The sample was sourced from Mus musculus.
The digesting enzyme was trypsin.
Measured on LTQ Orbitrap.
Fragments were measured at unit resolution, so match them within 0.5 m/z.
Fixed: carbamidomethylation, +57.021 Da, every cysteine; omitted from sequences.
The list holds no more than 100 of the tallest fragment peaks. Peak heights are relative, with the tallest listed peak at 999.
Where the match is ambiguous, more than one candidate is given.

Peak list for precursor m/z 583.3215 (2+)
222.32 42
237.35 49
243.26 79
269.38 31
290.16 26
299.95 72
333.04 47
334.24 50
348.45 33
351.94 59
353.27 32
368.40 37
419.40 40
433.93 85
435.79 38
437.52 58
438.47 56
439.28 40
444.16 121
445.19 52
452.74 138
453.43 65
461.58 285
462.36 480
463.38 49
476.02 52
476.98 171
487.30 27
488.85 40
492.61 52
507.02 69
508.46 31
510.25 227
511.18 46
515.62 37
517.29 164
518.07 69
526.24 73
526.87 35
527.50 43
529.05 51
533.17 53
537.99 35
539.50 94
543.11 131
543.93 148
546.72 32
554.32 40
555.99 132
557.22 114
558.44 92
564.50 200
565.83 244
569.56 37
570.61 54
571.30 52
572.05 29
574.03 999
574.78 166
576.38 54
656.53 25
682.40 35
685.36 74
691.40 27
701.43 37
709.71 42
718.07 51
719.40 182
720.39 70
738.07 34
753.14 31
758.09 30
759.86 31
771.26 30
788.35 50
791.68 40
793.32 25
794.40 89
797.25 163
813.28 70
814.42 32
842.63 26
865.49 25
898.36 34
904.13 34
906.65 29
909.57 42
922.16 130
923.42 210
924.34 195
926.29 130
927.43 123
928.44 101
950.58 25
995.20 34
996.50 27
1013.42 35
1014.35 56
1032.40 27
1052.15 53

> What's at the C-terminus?
That is lysine (K).

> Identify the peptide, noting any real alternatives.
LEGFHTQISK[Label:13C(6)] (high, 99%)

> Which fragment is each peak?
353.27 [y3 +ISK[Label:13C(6)]], 719.40 [y6 +HTQ], 433.93 [y7²⁺ +F], 923.42 [y8 +G], 462.36 [y8²⁺], 299.95 [b3 +LEG], 685.36 [b6 +FHT], 813.28 [b7 +Q], 926.29 [b8 +I], 1013.42 [b9 +S], 701.43 [y6-H2O], 996.50 [b9-NH3], 574.03 [precursor-H2O²⁺], 720.39 [y6+i], 814.42 [b7+i]